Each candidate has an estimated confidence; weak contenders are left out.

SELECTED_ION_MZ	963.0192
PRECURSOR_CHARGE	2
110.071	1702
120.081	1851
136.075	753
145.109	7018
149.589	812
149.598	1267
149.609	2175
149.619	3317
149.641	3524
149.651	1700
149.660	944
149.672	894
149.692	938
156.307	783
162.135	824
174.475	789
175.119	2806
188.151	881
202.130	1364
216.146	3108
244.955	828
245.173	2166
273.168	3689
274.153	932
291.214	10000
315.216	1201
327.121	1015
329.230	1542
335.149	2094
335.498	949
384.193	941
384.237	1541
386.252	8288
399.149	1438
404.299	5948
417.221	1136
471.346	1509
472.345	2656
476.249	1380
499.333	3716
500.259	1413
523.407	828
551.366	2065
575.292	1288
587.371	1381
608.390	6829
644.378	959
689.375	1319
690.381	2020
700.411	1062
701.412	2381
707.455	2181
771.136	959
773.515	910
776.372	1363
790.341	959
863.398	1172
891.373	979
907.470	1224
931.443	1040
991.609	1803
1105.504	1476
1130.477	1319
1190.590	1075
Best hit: (+144.10)-QSGTGSGGSAGGGLVGFLK(+144.10) [99%]
Bonds covered: 12 of 18
Taxon: Mus musculus
Order not fixed by the main ion series: S2-G3, T4-G5, S6-G8
Assignments: {"y(1)": 291.214, "y(2)": 404.299, "y(3)": 551.366, "y(4)": 608.390, "y(5)": 707.455, "y(9)": 991.609, "b(1)": 273.168, "b(3)": 417.221, "b(5)": 575.292, "b(8)": 776.372, "b(9)": 863.398, "b(13)": 1105.504, "b(4)-H2O": 500.259, "a(1)": 245.173, "immonium F": 120.081, "intact tag": 145.109}

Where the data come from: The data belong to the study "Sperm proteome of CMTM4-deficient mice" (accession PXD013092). Origin (species): Mus musculus. Sample details: material: sperm; itraq mix: Cmtm4 knockout and wild type. For digestion, trypsin was used. These spectra were measured on Q Exactive.